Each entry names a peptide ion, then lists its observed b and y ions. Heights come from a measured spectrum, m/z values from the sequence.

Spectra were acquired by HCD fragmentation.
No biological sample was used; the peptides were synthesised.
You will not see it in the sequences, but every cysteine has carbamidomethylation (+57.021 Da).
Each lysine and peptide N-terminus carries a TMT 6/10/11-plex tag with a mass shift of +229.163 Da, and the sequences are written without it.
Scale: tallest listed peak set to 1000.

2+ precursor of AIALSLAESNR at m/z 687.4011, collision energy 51
(175.119 460) = y1
(289.162 70) = y2
(301.207 1000) = b1
(376.194 200) = y3
(414.291 570) = b2
(485.328 730) = b3
(505.237 30) = y4
(576.274 40) = y5
(598.413 350) = b4
(685.445 310) = b5
(689.358 30) = y6
(776.390 20) = y7
(798.529 30) = b6
(869.566 10) = b7
(889.474 10) = y8
(960.511 20) = y9

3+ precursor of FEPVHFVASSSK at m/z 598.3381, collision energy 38
(376.276 110) = y1
(377.239 50) = b1
(420.234 1000) = b5^2
(463.308 130) = y2
(493.768 230) = b6^2
(506.281 210) = b2
(543.303 50) = b7^2
(546.306 20) = y8^2
(550.340 150) = y3
(578.821 30) = b8^2
(603.334 130) = b3
(637.372 280) = y4
(702.402 840) = b4
(708.409 410) = y5
(807.477 190) = y6
(839.461 60) = b5
(954.546 90) = y7

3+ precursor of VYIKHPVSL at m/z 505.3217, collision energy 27
(110.071 20) = immonium H
(219.134 40) = y2
(415.255 190) = y4
(455.290 10) = y6^2
(481.826 190) = b4^2
(550.355 1000) = b5^2
(552.314 10) = y5
(648.416 20) = b7^2

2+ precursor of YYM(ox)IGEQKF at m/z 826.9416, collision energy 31
(393.234 950) = b1
(523.344 330) = y2
(556.297 670) = b2
(651.403 490) = y3
(703.332 320) = b3
(744.402 390) = b8^2
(780.445 180) = y4
(816.416 170) = b4
(837.467 1000) = y5
(873.438 60) = b5
(950.551 470) = y6
(1002.480 130) = b6
(1097.586 120) = y7
(1130.539 60) = b7
(1260.650 170) = y8

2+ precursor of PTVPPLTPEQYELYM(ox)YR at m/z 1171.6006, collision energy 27
(175.119 20) = y1
(428.271 130) = b2
(527.339 1000) = b3
(624.392 30) = b4
(761.365 20) = y5
(834.529 20) = b6
(908.435 170) = y14^2
(935.576 50) = b7
(1181.530 10) = y8
(1407.625 20) = y10
(1815.862 100) = y14

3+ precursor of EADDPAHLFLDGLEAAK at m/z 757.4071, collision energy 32
(359.213 20) = b1
(376.276 160) = y1
(447.313 190) = y2
(483.230 1000) = b7^2
(518.350 280) = y3
(539.772 650) = b8^2
(545.277 90) = b3
(613.306 350) = b9^2
(647.393 300) = y4
(660.304 500) = b4
(669.848 110) = b10^2
(721.914 50) = y11^2
(727.362 230) = b11^2
(755.872 180) = b12^2
(760.477 70) = y5
(805.959 80) = y13^2
(812.414 60) = b13^2
(817.498 260) = y6
(828.394 330) = b6
(863.472 10) = y14^2
(876.936 70) = b14^2
(912.454 30) = b15^2
(932.525 220) = y7
(965.453 40) = b7
(1045.609 130) = y8
(1078.537 10) = b8
(1192.677 130) = y9
(1305.762 40) = y10